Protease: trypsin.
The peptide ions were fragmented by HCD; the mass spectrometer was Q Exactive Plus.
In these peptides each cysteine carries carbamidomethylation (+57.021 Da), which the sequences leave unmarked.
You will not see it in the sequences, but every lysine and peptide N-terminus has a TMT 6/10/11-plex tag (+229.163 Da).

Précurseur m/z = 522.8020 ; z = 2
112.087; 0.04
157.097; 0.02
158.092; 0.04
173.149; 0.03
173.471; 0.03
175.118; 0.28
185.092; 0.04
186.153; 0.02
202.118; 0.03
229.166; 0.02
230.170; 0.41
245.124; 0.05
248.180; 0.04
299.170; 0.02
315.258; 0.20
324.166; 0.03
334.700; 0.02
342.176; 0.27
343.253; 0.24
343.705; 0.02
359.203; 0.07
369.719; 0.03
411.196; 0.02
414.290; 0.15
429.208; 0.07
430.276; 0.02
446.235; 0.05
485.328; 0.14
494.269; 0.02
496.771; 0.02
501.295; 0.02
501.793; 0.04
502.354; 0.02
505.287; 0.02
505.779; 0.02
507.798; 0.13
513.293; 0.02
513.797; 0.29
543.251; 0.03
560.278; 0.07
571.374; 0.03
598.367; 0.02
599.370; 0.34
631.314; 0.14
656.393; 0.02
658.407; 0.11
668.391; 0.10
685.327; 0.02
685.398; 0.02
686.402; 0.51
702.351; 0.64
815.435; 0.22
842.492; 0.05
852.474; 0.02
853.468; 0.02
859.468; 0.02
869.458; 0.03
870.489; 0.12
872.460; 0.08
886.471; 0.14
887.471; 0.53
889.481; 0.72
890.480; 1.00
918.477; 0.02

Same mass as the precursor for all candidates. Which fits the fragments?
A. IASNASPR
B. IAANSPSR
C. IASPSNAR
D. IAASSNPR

Option: B; peptide: IAANSPSR.

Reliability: 0.99
Fragment assignments:
ion	m/z
immonium R-NH3	112.087
int(SP-CO)	157.097
y1-NH3	158.092
y1	175.118
int(SP)	185.092
whole tag	230.170
y2-NH3	245.124
a1	315.258
y3-NH3	342.176
b1	343.253
y3	359.203
b2	414.290
y4-NH3	429.208
y4	446.235
b3	485.328
precursor-H2O++	513.797
y5-NH3	543.251
y5	560.278
a4	571.374
b4	599.370
y6	631.314
a5	658.407
b5-H2O	668.391
y7-NH3	685.327
b5	686.402
y7	702.351
a7	842.492
b7-H2O	852.474
b7-NH3	853.468
b7	870.489